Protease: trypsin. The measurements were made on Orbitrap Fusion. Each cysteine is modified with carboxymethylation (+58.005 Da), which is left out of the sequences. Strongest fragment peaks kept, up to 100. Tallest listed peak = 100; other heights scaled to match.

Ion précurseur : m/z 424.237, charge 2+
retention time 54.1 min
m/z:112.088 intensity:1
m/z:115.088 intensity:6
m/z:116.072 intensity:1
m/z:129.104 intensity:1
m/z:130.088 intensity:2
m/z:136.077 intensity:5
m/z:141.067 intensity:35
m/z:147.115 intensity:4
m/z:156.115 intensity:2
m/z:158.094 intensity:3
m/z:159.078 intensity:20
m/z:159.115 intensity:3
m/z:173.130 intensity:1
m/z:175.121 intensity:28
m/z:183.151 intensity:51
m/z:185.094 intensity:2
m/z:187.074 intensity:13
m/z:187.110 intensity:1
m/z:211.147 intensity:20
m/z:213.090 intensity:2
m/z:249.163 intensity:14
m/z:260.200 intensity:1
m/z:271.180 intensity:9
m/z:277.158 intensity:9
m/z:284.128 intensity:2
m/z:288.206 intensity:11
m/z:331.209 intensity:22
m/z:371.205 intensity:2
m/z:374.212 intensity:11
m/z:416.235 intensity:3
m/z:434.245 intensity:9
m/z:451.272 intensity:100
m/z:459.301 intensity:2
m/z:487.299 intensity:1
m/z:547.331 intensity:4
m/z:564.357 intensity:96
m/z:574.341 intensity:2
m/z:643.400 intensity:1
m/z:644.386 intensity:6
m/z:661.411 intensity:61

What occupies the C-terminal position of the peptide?
It is arginine (R).

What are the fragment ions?
175.121 (y1 +R); 288.206 (y2 +I); 451.272 (y3 +Y); 564.357 (y4 +L); 661.411 (y5 +P); 331.209 (y5++); 187.074 (b2 +AD); 284.128 (b3 +P); 158.094 (y1-NH3); 271.180 (y2-NH3); 434.245 (y3-NH3); 547.331 (y4-NH3); 644.386 (y5-NH3); 159.078 (a2); 183.151 (PL-CO internal); 185.094 (DP-CO internal); 211.147 (PL internal); 213.090 (DP internal); 249.163 (LY-CO internal); 277.158 (LY internal); 374.212 (PLY internal); 487.299 (PLYI internal); 112.088 (Imm-R-NH3); 136.077 (Imm-Y)

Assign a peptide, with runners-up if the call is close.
{"ADPLYIR": "99%"}

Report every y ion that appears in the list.
y1, y2, y3, y4 and y5.

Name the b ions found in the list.
b2 and b3.

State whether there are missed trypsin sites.
None were missed.

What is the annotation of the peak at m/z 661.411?
The ion y5 accounts for m/z 661.411: the last 5 residues (PLYIR), charge 1+.